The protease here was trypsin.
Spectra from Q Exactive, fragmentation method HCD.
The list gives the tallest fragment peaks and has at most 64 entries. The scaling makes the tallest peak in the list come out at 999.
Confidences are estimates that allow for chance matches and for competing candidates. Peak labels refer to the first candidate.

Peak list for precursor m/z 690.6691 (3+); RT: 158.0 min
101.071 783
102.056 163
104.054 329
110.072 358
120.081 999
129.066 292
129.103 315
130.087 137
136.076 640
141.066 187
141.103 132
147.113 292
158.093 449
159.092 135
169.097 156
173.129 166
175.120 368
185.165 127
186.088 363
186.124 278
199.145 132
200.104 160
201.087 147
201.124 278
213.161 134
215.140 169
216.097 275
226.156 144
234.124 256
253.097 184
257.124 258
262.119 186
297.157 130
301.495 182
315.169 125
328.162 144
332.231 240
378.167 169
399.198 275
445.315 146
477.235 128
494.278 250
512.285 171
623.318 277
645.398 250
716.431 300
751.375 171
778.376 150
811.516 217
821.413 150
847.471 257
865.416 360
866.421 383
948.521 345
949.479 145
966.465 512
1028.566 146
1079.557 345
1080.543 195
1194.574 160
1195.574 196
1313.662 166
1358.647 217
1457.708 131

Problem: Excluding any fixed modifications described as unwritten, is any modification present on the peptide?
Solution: Yes: carbamidomethylation on K17.

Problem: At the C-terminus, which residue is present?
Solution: It is lysine (K).

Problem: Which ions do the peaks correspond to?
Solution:
- 120.081: imm F
- 101.071: imm Q
- 158.093: a2
- 186.088: b2
- 948.521: y8
- 1079.557: y9
- 104.054: imm M
- 129.103: y1-H2O
- 716.431: y6
- 147.113: y1
- 847.471: y7
- 645.398: y5
- 332.231: y2
- 1313.662: y11
- 102.056: imm E
- 445.315: y3
- 130.087: y1-NH3
- 297.157: internal-TNV-H2O
- 315.169: internal-TNV

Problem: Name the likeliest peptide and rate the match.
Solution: NATNVEQSFMTMAAEIK[Carbamidomethyl]K (90%)

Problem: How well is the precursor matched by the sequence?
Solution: We calculate m/z 690.6713, so the error is -3.2 ppm.

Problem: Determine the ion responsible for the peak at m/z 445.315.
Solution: The signal at m/z 445.315 is annotated y3: the last 3 residues (IKK), charge 1+.

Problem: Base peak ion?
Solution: The signal at m/z 120.081 is annotated imm F: the immonium ion of phenylalanine.

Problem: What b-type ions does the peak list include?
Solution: b2.